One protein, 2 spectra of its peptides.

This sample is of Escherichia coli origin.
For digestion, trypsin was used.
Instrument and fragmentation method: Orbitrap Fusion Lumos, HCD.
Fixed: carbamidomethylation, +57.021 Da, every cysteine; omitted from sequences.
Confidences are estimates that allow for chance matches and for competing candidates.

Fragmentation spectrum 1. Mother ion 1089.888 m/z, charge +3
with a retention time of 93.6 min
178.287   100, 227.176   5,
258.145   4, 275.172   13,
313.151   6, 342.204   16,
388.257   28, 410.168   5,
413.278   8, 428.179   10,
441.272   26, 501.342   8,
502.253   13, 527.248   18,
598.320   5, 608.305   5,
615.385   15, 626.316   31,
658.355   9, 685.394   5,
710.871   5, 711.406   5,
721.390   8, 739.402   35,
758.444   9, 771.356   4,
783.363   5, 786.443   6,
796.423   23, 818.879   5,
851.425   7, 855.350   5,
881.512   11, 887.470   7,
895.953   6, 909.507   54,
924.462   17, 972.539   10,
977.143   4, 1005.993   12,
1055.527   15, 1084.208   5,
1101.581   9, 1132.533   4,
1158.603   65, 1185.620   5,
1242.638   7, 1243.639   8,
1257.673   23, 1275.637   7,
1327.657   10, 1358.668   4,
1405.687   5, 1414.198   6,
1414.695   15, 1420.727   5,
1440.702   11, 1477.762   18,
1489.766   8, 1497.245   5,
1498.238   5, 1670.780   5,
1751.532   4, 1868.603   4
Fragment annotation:
mz,ion
275.172,y(2) +QK
388.257,y(3) +I
501.342,y(4) +I
615.385,y(5) +N
758.444,y(6) +E(+14.02)
972.539,y(8) +DV
1101.581,y(9) +E
1158.603,y(10) +G
1257.673,y(11) +V
1420.727,y(12) +Y
710.871,y(12) 2+
1477.762,y(13) +G
1414.198,y(26) 2+
227.176,b(2) +LL
342.204,b(3) +D
441.272,b(4) +V
685.394,b(6) +PF
786.443,b(7) +T
1275.637,b(12)
1489.766,b(14) +TL
258.145,y(2)-NH3
1405.687,y(26)-NH3 2+
1358.668,b(13)-H2O
413.278,a(4)
1084.208,precursor-NH3 3+
1414.695,y(26) 2+ isotope
Assignment: LLDVPFTMADATTLTEAGYVGEDVE(+14.02)NIIQK
Reliability: very likely, 90%
Next best: none

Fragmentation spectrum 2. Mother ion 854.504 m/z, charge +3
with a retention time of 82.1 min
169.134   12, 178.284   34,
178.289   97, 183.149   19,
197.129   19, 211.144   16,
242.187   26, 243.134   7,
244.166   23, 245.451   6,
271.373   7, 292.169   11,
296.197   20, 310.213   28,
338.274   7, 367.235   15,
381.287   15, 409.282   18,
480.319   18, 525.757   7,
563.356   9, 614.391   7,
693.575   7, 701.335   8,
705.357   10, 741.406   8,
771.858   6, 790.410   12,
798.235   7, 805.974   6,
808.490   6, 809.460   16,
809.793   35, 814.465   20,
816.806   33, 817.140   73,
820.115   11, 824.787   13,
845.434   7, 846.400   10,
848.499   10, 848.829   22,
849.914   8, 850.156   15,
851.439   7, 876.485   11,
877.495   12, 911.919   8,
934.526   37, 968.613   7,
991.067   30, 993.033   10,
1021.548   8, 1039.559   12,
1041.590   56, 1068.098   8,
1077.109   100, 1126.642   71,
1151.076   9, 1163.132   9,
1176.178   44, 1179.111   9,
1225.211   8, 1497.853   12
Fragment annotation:
mz,ion
244.166,y(2) +PK
614.391,y(5) +LKE
968.613,y(8) +IQI
1497.853,y(13)
805.974,y(14) 2+ +L
877.495,y(15) 2+ +E(+14.02)
934.526,y(16) 2+ +N
991.067,y(17) 2+ +L
1041.590,y(18) 2+ +T
1077.109,y(19) 2+ +A
1126.642,y(20) 2+ +V
1176.178,y(21) 2+ +V
816.806,y(22) 3+ +P
211.144,b(2) +LP
310.213,b(3) +V
409.282,b(4) +V
480.319,b(5) +A
808.490,b(8) +TLN
1068.098,y(19)-H2O 2+
563.356,b(6)-H2O
183.149,a(2)
381.287,a(4)
848.499,precursor-H2O 3+
848.829,precursor-NH3 3+
169.134,int. PV-CO
197.129,int. PV
242.187,int. LK
296.197,int. PVV
367.235,int. PVVA
817.140,y(22) 3+ isotope
Assignment: LPVVATLNE(+14.02)LSEEALIQILKEPK
Reliability: very likely, 90%
Next best: none

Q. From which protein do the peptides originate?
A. ATP-dependent Clp protease ATP-binding subunit ClpX (clpX, P0A6H3).

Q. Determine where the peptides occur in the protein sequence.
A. LLDVPFTMADATTLTEAGYVGEDVENIIQK (135-164), LPVVATLNELSEEALIQILKEPK (308-330).

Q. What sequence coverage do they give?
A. That is 53 of 424 residues, so 12%.